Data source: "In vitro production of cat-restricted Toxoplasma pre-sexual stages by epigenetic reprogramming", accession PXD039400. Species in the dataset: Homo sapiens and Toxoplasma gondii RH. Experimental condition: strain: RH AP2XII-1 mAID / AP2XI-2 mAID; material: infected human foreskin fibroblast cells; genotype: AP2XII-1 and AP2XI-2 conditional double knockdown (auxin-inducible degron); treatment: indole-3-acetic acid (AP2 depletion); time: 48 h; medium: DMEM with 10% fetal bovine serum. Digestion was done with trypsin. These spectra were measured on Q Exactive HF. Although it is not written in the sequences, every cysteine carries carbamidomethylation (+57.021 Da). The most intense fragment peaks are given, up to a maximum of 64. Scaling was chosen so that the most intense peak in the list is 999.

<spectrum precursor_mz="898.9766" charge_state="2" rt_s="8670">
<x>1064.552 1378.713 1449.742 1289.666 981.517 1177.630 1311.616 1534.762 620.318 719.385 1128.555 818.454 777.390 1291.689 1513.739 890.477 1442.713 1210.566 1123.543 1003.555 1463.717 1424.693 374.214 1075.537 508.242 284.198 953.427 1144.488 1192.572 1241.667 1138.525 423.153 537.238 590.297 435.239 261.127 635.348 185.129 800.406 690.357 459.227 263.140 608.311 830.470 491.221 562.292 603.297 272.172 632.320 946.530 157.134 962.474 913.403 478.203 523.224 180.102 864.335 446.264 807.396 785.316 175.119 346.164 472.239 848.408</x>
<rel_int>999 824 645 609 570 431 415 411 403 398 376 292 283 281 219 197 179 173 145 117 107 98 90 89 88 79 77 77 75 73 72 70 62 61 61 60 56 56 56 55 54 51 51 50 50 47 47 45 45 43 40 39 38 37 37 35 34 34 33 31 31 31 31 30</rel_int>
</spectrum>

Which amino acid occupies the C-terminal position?
The residue is arginine (R).

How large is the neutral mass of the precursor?
It comes to 1795.939 Da, via (m/z − 1.00728) × 2.

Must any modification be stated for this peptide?
Yes, report oxidation on M8.

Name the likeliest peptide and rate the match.
AIVASNIM(ox)YVVGQYPR - very strong, 99%

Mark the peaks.
a2 157.134 | y1 175.119 | b2 185.129 | y2 272.172 | b3 284.198 | y3 435.239 | y5 620.318 | y6 719.385 | y7 818.454 | b9-NH3 962.474 | y8 981.517 | y9-CH4SO 1064.552 | y9 1128.555 | b11 1177.630 | y11-CH4SO 1291.689 | y12-CH4SO 1378.713 | y12-H2O 1424.693 | y12 1442.713 | y13 1513.739

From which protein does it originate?
Exportin, putative (BN1205_002330, B9QCZ2, Toxoplasma gondii), residues 585 to 600.